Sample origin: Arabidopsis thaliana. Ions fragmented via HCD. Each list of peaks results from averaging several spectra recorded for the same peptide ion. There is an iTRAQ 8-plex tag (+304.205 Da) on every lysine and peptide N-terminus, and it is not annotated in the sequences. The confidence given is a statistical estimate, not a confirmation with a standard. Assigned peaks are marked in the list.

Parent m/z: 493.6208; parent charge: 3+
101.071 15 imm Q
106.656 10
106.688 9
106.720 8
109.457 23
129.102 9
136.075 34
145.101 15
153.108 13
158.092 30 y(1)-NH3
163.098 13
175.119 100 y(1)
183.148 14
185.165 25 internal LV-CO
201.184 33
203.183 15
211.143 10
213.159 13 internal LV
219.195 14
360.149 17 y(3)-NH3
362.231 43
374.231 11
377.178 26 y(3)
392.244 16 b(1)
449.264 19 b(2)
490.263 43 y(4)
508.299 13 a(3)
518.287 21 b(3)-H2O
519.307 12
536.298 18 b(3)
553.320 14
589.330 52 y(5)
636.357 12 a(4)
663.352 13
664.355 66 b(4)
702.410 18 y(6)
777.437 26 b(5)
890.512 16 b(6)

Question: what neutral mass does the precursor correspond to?
Computed: 1477.841 Da. Method: (m/z − 1.00728) × 3.

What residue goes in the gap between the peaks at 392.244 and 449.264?
The gap equals 57.020 and corresponds to glycine (G), which has a residue mass of 57.021.

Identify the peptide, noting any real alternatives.
SGSQLLVLSDR (almost certain)

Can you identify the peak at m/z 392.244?
The signal at m/z 392.244 corresponds to b(1), namely the first residue (S), charge 1+.